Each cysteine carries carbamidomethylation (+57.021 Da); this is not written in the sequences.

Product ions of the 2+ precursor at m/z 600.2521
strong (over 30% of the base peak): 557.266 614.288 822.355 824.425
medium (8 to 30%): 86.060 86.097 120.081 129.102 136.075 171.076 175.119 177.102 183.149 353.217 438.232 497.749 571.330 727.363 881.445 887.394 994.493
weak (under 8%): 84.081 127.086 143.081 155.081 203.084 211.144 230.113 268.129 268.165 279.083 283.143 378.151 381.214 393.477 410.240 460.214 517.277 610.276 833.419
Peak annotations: 175.119 (y1 +R), 610.276 (y4 +CQF), 822.355 (y6 +PD), 279.083 (b2 +M[Oxidation]M), 378.151 (b3 +V), 120.081 (imm F)
Proposed sequence: M[Oxidation]MVPDCQFR, medium, 70%; alternatively MM[Oxidation]VPDCQFR, very low, 30%
Taxon: Schistosoma mansoni | Neutral mass: 1198.490 Da

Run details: Sampled organism(s): Schistosoma mansoni. Reanalysis of shotgun proteomics data from dissected esophageal fragments of adult Schistosoma mansoni worms, aimed at characterising esophageal gland proteins (such as MEG proteins) as potential vaccine antigens. The original design compared esophageal fragments with the posterior male body as a reference proteome. Sample details: material: esophageal fragment of adult worm; time: adult, 45 days after mouse infection. The sample was digested using trypsin. Mass spectrometer: Q Exactive HF.